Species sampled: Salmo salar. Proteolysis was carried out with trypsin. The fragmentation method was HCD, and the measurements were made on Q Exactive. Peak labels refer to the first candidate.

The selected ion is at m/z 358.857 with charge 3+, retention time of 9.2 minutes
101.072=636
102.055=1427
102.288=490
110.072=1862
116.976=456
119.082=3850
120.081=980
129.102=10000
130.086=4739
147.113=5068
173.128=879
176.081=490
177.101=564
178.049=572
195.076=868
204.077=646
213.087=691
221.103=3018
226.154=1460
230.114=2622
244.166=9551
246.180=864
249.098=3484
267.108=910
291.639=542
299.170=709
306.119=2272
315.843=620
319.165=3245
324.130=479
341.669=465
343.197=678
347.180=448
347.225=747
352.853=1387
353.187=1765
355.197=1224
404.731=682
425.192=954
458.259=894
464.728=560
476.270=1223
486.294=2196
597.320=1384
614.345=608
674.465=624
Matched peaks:
y1 147.113
y2 246.180
y3 347.225
y4 476.270
y7^2+ 404.731
y8^3+ 315.843
b2 267.108
b3 324.130
b8^2+ 464.728
y1-H2O 129.102
y1-NH3 130.086
y4-H2O 458.259
b2-H2O 249.098
b3-H2O 306.119
b5-NH3^2+ 291.639
a1 102.055
precursor-H2O^3+ 352.853
Imm-H 110.072
Imm-F 120.081
precursor-H2O^3+ M+1 353.187
Possible identities:
* EHGFKETVK 0.99
Elemental formula: C48H75N13O15; Calculated mass: 1073.5506 Da; Bonds covered: 7 of 8; Protein: Beta-2-glycoprotein 1 (APOH, C0H7U1); Position in protein: 225-233; Observed mass: 1073.549 Da